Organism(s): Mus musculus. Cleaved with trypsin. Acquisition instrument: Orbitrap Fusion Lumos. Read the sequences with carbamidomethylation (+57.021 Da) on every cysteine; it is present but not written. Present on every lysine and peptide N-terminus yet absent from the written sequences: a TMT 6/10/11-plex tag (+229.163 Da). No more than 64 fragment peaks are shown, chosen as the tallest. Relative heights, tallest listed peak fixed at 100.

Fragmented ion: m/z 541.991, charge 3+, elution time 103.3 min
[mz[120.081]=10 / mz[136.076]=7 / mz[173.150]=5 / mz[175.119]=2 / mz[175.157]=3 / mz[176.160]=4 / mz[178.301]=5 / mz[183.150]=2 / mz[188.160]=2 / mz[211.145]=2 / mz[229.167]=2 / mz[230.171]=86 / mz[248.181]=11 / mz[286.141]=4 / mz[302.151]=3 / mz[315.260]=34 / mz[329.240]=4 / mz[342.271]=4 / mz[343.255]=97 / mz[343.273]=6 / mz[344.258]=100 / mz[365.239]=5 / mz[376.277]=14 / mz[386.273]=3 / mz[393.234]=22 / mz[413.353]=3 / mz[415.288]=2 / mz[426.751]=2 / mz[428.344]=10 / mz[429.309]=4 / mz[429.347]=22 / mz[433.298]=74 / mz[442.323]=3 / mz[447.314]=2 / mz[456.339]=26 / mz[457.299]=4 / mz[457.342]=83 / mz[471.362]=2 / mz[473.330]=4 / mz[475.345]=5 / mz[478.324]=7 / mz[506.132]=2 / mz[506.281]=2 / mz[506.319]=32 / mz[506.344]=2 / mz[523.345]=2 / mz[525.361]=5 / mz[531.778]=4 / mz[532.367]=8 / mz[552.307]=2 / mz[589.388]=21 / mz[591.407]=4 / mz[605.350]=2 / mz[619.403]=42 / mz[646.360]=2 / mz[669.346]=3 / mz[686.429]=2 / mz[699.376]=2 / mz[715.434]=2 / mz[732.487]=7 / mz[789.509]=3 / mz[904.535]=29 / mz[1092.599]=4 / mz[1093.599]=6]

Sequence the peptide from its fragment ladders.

Precursor at m/z 541.991 and 3+, hence neutral mass 1622.951 Da.

y series (read from the C-terminus; start 19.018, water plus a proton):
y1 376.277: +357.259 = K(+229.16)
y2 433.298: +57.021 = G
y3 532.367: +99.069 = V
y4 589.388: +57.021 = G
What remains between the final y ion and the whole peptide (MH+)? 1034.57 = a gap of unknown composition

The b-ion series, read from the N-terminus, with a start of 1.007 (one proton):
b1 393.234: +392.227 = Y with the terminal +229.16
b2 506.319: +113.085 = L/I
b3 619.403: +113.084 = L/I
b4 732.487: +113.084 = L/I
b5 789.509: +57.022 = G
b6 904.535: +115.026 = D
b8 1092.599: +188.064 = a gap that could be G + M, or S + T
The gap from the last b ion to the whole peptide (MH+, less water) is 513.35, which corresponds to a gap that could be K(+229.16) + R

Joining the ladders at b 904.535 and y 589.388: 131.04 = M

Match: YIIIGDMGVGK, calculated mass 1622.947 Da. These steps cannot tell L from I.

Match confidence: 0.99
Peak assignments: 230.171 is tag ion, 433.298 is y2, 619.403 is b3, 506.319 is b2, 904.535 is b6, 393.234 is b1, 589.388 is y4, 376.277 is y1, 532.367 is y3, 732.487 is b4, 478.324 is a2, 136.076 is Y immonium, 365.239 is a1, 591.407 is a3, 286.141 is int IGD, 1092.599 is b8, 789.509 is b5, 415.288 is y2-H2O